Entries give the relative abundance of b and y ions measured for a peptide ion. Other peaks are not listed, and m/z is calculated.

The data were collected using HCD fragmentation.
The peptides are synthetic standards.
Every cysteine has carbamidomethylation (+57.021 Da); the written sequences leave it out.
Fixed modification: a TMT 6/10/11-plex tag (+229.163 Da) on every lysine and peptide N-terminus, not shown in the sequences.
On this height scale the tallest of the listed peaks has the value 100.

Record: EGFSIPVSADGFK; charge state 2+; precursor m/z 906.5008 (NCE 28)
[359.213,15] [b1]
[376.276,14] [y1]
[416.234,6] [b2]
[523.344,4] [y2]
[525.295,2] [y8^2+]
[563.303,16] [b3]
[580.366,75] [y3]
[581.837,2] [y9^2+]
[650.335,32] [b4]
[695.393,7] [y4]
[763.419,89] [b5]
[766.430,5] [y5]
[853.462,14] [y6]
[952.530,3] [y7]
[959.540,8] [b7]
[1046.572,5] [b8]
[1049.583,100] [y8]
[1117.609,3] [b9]
[1162.667,6] [y9]
[1232.636,34] [b10]
[1249.699,9] [y10]
[1436.726,2] [b12]
[1453.789,6] [y12]

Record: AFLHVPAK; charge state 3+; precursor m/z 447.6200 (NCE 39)
[272.686,14] [y3^2+]
[301.207,12] [b1]
[349.713,11] [b4^2+]
[376.276,34] [y1]
[447.313,34] [y2]
[448.276,51] [b2]
[544.366,62] [y3]
[561.360,100] [b3]
[643.434,2] [y4]
[698.419,8] [b4]

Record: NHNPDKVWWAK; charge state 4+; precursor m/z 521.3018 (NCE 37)
[241.140,33] [b2^2+]
[298.161,79] [b3^2+]
[317.200,2] [y3^2+]
[344.213,35] [b1]
[346.688,5] [b4^2+]
[376.276,52] [y1]
[388.889,35] [b6^3+]
[404.201,14] [b5^2+]
[421.912,25] [b7^3+]
[447.313,100] [y2]
[481.272,80] [b2]
[483.938,2] [b8^3+]
[496.631,3] [y8^3+]
[545.965,2] [b9^3+]
[582.830,20] [b6^2+]
[595.315,29] [b3]
[632.364,26] [b7^2+]
[633.392,95] [y3]
[638.403,30] [y6^2+]
[692.368,1] [b4]
[695.916,9] [y7^2+]
[725.404,8] [b8^2+]
[744.442,71] [y8^2+]
[801.464,3] [y9^2+]
[807.395,7] [b5]
[819.471,36] [y4]
[918.540,7] [y5]

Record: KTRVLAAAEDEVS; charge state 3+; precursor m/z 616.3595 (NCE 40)
[106.050,5] [y1]
[205.118,9] [y2]
[422.792,3] [b3^2+]
[472.326,1] [b4^2+]
[528.868,4] [b5^2+]
[564.387,8] [b6^2+]
[587.428,3] [b1]
[599.905,16] [b7^2+]
[635.424,17] [b8^2+]
[699.945,16] [b9^2+]
[757.459,100] [b10^2+]
[821.980,17] [b11^2+]

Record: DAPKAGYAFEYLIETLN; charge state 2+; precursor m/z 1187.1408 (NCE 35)
[133.061,3] [y1]
[246.145,3] [y2]
[345.197,10] [b1]
[347.193,1] [y3]
[416.234,5] [b2]
[616.856,12] [b8^2+]
[690.390,15] [b9^2+]
[754.911,69] [b10^2+]
[836.443,100] [b11^2+]
[870.545,3] [b4]
[892.985,81] [b12^2+]
[941.582,2] [b5]
[949.527,25] [b13^2+]
[998.604,1] [b6]
[1014.048,21] [b14^2+]
[1064.572,4] [b15^2+]
[1161.667,2] [b7]
[1232.704,3] [b8]
[1379.772,2] [b9]
[1508.815,3] [b10]
[1671.878,2] [b11]
[1784.962,1] [b12]

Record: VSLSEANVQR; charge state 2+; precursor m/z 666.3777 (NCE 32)
[175.119,47] [y1]
[303.178,5] [y2]
[329.239,55] [b1]
[402.246,4] [y3]
[416.271,23] [b2]
[516.289,4] [y4]
[529.355,17] [b3]
[587.326,35] [y5]
[616.387,15] [b4]
[716.369,9] [y6]
[745.429,45] [b5]
[803.401,24] [y7]
[816.466,26] [b6]
[916.485,16] [y8]
[930.509,57] [b7]
[1003.517,100] [y9]
[1029.578,30] [b8]
[1157.636,21] [b9]

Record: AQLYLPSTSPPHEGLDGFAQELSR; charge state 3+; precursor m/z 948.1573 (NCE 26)
[175.119,5] [y1]
[301.207,2] [b1]
[375.235,2] [y3]
[429.266,2] [b2]
[542.350,4] [b3]
[703.373,3] [y6]
[705.413,12] [b4]
[729.852,7] [y13^2+]
[761.417,11] [b12^2+]
[778.379,5] [y14^2+]
[818.497,33] [b5]
[825.938,28] [b13^2+]
[826.905,100] [y15^2+]
[854.449,6] [b14^2+]
[870.421,9] [y16^2+]
[907.463,16] [y8]
[910.991,8] [b15^2+]
[968.504,18] [b16^2+]
[1002.582,3] [b7]
[1012.987,13] [y19^2+]
[1022.490,6] [y9]
[1070.549,5] [b18^2+]
[1103.630,6] [b8]
[1106.068,3] [b19^2+]
[1135.574,3] [y10]
[1170.097,2] [b20^2+]
[1190.662,26] [b9]
[1192.596,17] [y11]
[1234.618,4] [b21^2+]
[1271.632,3] [y23^2+]
[1321.638,8] [y12]
[1458.697,3] [y13]
[1555.750,9] [y14]
[1652.803,5] [y15]

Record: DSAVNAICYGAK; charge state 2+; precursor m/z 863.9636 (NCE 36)
[345.197,63] [b1]
[376.276,68] [y1]
[432.229,39] [b2]
[447.313,30] [y2]
[503.266,86] [b3]
[504.334,59] [y3]
[602.335,61] [b4]
[667.398,45] [y4]
[716.378,76] [b5]
[787.415,96] [b6]
[827.428,100] [y5]
[900.499,60] [b7]
[940.512,45] [y6]
[1011.549,30] [y7]
[1060.529,31] [b8]
[1125.592,62] [y8]
[1223.593,10] [b9]
[1224.661,18] [y9]
[1280.614,15] [b10]
[1295.698,9] [y10]
[1351.651,16] [b11]
[1382.730,25] [y11]

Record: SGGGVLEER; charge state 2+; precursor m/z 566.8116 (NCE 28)
[175.119,41] [y1]
[304.162,100] [y2]
[317.202,8] [b1]
[374.224,2] [b2]
[431.245,2] [b3]
[488.267,3] [b4]
[546.288,6] [y4]
[587.335,19] [b5]
[700.419,17] [b6]
[759.400,1] [y7]
[816.421,5] [y8]
[829.462,55] [b7]
[958.504,17] [b8]

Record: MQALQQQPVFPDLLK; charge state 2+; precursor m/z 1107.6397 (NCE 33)
[361.211,36] [b1]
[376.276,100] [y1]
[489.269,51] [b2]
[489.360,31] [y2]
[560.306,66] [b3]
[579.360,1] [y8^2+]
[602.444,80] [y3]
[673.390,58] [b4]
[717.471,4] [y4]
[801.449,45] [b5]
[814.524,80] [y5]
[929.508,38] [b6]
[961.592,28] [y6]
[1057.566,59] [b7]
[1060.660,3] [y7]
[1154.619,2] [b8]
[1157.713,56] [y8]
[1253.687,10] [b9]
[1285.772,5] [y9]
[1400.756,9] [b10]
[1413.830,3] [y10]
[1541.889,1] [y11]